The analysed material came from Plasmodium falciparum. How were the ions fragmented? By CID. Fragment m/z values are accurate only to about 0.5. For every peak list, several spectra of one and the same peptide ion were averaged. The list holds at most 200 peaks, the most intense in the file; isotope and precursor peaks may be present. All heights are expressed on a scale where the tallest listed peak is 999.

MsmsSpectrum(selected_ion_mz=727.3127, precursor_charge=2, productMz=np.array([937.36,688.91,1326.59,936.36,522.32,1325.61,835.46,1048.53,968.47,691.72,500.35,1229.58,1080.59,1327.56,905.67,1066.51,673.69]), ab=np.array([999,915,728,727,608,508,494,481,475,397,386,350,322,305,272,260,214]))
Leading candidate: KFIESC(cam)S(ph)AFER
Probability correct: 60%
Runners-up: KFIES(ph)C(cam)SAFER, 40%
The fragments leave the site open.
Labelled peaks (top candidate):
- b4-H2O, 500.35
- y4, 522.32
- b8-H3PO4, 905.67
- y7, 936.36
- y9-H3PO4, 1080.59
- y10, 1325.61